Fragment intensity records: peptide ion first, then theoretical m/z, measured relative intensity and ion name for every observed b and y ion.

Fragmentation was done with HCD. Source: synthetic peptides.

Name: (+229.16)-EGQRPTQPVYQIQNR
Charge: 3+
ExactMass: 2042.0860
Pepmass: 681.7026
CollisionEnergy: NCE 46
peakList:
  175.119: 1000  # y1
  289.162: 217  # y2
  350.701: 268  # b4^2
  359.213: 649  # b1
  416.234: 402  # b2
  417.220: 247  # y3
  449.751: 103  # b6^2
  513.780: 938  # b7^2
  530.305: 309  # y4
  544.293: 577  # b3
  562.307: 598  # b8^2
  611.841: 701  # b9^2
  658.363: 526  # y5
  693.372: 402  # b10^2
  700.394: 93  # b4
  757.402: 268  # b11^2
  821.426: 701  # y6
  920.495: 258  # y7
  1017.548: 887  # y8
  1026.553: 113  # b7
  1145.606: 82  # y9
  1222.674: 72  # b9
  1246.654: 82  # y10
  1343.707: 371  # y11

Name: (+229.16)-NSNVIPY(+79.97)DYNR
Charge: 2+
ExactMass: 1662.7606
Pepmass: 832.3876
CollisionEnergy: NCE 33
peakList:
  175.119: 260  # y1
  289.162: 120  # y2
  344.213: 210  # b1
  431.245: 110  # b2
  452.225: 720  # y3
  545.288: 280  # b3
  567.252: 40  # y4
  644.357: 630  # b4
  757.441: 1000  # b5
  907.335: 570  # y6
  1020.419: 190  # y7
  1097.523: 20  # b7
  1119.487: 60  # y8
  1212.550: 140  # b8
  1233.530: 30  # y9
  1320.562: 80  # y10
  1375.613: 20  # b9
  1489.656: 60  # b10

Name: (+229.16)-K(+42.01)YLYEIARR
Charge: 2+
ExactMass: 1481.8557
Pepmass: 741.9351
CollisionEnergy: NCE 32
peakList:
  175.119: 1000  # y1
  400.276: 280  # b1
  420.247: 40  # b4^2
  515.341: 50  # y4
  563.339: 150  # b2
  654.879: 150  # b8^2
  676.423: 160  # b3
  839.486: 100  # b4
  968.529: 250  # b5
  1081.613: 80  # b6
  1083.595: 50  # y8
  1152.650: 100  # b7
  1308.751: 270  # b8

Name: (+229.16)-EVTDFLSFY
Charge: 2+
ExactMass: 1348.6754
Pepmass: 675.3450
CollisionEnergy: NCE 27
peakList:
  182.081: 169  # y1
  329.150: 394  # y2
  416.182: 70  # y3
  458.281: 70  # b2
  559.329: 42  # b3
  674.356: 578  # b4
  821.424: 944  # b5
  934.508: 690  # b6
  1021.540: 1000  # b7
  1168.609: 99  # b8